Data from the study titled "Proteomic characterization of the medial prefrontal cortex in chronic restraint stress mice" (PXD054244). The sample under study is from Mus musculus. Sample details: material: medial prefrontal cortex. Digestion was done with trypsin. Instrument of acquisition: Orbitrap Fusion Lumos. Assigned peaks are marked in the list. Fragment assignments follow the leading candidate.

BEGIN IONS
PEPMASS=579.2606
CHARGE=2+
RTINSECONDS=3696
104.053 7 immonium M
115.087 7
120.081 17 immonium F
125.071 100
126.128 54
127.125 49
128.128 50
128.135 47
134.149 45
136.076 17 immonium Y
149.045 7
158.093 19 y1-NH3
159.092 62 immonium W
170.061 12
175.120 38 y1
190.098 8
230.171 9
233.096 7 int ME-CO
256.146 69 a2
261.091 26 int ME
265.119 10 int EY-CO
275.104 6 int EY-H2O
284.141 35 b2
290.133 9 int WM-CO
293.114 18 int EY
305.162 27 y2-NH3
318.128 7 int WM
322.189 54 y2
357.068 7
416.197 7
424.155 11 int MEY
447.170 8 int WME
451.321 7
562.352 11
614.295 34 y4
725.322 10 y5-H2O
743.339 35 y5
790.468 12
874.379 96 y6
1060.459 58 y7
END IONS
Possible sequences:
  PWMEYEFR [99%]
Modified residues: none | Chemical formula: C55H72N12O14S | Calculated mass: 1156.5012 Da | Precursor error: +4.7 ppm | Cleavages seen: 6 of 7 | Peptide ends: one end was not made by the enzyme | Residues the ladder does not order: Y5-E6